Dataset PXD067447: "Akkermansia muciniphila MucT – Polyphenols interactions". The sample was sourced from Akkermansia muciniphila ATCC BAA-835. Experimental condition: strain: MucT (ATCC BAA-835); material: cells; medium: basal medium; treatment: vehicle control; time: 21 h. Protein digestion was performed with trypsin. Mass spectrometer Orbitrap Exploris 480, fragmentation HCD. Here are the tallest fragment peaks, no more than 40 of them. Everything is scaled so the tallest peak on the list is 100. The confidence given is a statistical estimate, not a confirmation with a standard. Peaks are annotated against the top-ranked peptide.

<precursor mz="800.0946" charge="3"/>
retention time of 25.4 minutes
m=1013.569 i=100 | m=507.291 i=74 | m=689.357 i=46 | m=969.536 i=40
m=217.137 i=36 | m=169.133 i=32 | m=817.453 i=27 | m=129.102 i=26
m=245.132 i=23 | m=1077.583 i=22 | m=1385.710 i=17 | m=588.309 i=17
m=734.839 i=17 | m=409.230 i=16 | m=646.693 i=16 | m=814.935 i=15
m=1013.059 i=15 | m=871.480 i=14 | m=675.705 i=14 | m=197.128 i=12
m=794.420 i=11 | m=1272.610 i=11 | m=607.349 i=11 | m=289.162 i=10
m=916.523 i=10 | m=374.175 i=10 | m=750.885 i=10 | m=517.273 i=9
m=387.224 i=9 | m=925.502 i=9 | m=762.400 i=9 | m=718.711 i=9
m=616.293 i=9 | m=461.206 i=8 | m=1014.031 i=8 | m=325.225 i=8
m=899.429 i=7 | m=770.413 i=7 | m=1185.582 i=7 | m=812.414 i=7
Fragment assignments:
169.133 → int(PV-CO)
197.128 → int(PV)
217.137 → a2
245.132 → b2
289.162 → y3
325.225 → int(PVK)
374.175 → b3
409.230 → y8 2+
461.206 → b4
507.291 → y10 2+
517.273 → y5
588.309 → y6
607.349 → y12 2+
675.705 → y20 3+
689.357 → y7
750.885 → y15 2+
762.400 → y22 3+
770.413 → b7
794.420 → prec-NH3 3+
814.935 → y16 2+
817.453 → y8
871.480 → y17 2+
916.523 → y9
969.536 → y19 2+
1013.059 → y20 2+
1013.569 → y10
1077.583 → y21 2+
1185.582 → b11
1272.610 → b12
1385.710 → b13
Best hit: LMESPVLKDGDSIPVKTAVEGGR
Confidence: almost certain
Molecular formula: C103H176N28O35S; Theoretical neutral mass: 2397.2574 Da; Cleavages seen: 16 of 22; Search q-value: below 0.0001; Species: Akkermansia muciniphila; Precursor neutral mass: 2397.262 Da; Residues the ladder does not order: P5-V6, D9-D11, V19-E20, G21-R23